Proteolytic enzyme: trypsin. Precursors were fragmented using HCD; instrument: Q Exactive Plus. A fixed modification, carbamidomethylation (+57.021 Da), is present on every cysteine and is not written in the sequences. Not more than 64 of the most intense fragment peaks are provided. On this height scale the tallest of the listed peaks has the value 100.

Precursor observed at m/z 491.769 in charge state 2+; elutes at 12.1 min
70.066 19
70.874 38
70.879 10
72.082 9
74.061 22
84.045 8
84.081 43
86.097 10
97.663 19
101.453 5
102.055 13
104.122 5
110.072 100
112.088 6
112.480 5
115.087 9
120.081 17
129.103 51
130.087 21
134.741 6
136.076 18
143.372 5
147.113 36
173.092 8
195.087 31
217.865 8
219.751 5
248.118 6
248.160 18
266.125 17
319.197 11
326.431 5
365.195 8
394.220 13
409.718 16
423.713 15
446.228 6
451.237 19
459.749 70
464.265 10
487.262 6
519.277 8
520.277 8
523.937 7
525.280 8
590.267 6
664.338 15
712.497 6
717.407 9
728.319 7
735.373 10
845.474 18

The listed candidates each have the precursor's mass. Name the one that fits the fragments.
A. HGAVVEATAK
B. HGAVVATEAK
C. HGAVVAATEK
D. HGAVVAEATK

Choice D (HGAVVAEATK).

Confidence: firm, 99%
Fragment assignments:
immonium V 72.08
immonium T 74.06
immonium E-H2O 84.05
immonium K-NH3 84.08
immonium E 102.06
immonium H 110.07
y1-H2O 129.10
y1-NH3 130.09
y1 147.11
int(AT) 173.09
b2 195.09
b3-H2O 248.12
y2 248.16
b3 266.13
y3 319.20
b4 365.20
b9-H2O++ 409.72
b5 464.27
y5 519.28
b7 664.34
y7 717.41
b8 735.37
y9 845.47